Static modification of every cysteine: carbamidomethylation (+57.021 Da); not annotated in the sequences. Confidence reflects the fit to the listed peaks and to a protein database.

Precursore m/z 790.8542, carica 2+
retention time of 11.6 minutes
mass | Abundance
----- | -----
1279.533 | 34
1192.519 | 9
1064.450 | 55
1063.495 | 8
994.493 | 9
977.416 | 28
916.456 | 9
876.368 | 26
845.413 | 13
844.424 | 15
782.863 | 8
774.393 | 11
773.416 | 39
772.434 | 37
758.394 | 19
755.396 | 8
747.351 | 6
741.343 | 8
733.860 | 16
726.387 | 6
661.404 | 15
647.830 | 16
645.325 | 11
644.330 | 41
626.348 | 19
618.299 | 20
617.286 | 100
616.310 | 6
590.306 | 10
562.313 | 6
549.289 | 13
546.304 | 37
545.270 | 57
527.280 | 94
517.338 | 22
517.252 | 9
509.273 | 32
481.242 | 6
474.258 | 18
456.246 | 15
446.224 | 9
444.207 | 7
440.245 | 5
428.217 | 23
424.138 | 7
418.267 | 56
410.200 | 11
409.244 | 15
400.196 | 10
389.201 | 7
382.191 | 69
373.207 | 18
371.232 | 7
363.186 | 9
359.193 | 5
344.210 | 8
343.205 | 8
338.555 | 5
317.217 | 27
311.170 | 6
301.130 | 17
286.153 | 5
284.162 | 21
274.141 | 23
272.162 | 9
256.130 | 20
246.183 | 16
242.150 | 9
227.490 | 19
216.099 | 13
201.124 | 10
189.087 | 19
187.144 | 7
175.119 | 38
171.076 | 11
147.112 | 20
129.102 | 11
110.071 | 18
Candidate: STISQSTSGDPETDR, 99%
Modifications: none | Molecular formula: C61H101N19O30 | Theoretical neutral mass: 1579.6962 Da | Precursor error: -1.5 ppm | Matched intensity: 24% | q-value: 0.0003 | Protein: Eukaryotic translation initiation factor 2A (EIF2A, A0AAA9SB04) | Organism: Bos taurus | Order taken from the database: S8-D10, P11-D14
Peak annotations: b2-H2O = 171.076 | y1 = 175.119 | b2 = 189.087 | b3-H2O = 284.162 | b4 = 389.201 | b5 = 517.252 | y5 = 617.286 | y14^2+ = 747.351 | y8 = 876.368 | y9 = 977.416 | y10 = 1064.450 | y11 = 1192.519 | y12 = 1279.533

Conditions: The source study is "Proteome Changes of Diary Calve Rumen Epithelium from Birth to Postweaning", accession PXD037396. Species: Bos taurus. Sample conditions: strain: Holstein; material: rumen epithelium. The proteins were cleaved with trypsin. The measurements used Q Exactive HF as the mass spectrometer and HCD for fragmentation.